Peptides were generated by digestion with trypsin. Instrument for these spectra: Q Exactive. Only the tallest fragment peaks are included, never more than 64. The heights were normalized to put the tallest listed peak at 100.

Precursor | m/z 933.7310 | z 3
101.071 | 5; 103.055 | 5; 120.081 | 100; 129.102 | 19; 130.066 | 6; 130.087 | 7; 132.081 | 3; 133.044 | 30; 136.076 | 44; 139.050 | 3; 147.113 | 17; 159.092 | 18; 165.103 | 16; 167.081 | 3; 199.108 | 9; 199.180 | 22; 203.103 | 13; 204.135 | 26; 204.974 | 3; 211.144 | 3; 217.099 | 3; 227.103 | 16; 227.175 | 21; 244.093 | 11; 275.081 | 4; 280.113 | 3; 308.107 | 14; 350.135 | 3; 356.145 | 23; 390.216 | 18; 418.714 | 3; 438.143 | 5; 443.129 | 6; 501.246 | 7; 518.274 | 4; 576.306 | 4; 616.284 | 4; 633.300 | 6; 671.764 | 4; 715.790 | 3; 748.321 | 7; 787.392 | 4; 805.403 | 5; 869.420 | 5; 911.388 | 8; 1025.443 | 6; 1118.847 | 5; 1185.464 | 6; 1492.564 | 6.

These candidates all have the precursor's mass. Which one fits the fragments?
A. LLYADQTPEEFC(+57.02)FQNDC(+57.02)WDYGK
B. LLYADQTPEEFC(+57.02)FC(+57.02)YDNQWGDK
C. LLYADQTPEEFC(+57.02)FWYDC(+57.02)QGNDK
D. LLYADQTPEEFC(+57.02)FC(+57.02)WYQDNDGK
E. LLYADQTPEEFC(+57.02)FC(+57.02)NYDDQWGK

The answer is E.

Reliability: high, 99%
Matched peaks: y1 at 147.113; y2 at 204.135; y3 at 390.216; y4 at 518.274; y5 at 633.300; y6 at 748.321; y7 at 911.388; y8 at 1025.443; y9 at 1185.464; y11 at 1492.564; b2 at 227.175; b5 at 576.306; b7 at 805.403; y1-18 at 129.102; y1-17 at 130.087; y4-17 at 501.246; b7-18 at 787.392; a2 at 199.180; int(TP) at 199.108; int(PE) at 227.103; int(DQ) at 244.093; int(C(+57.02)N) at 275.081; int(FC(+57.02)-28) at 280.113; int(FC(+57.02)) at 308.107; int(YAD) at 350.135; int(PEE) at 356.145; int(C(+57.02)NY) at 438.143; imm Q at 101.071; imm F at 120.081; imm C(cam) at 133.044; imm Y at 136.076; imm W at 159.092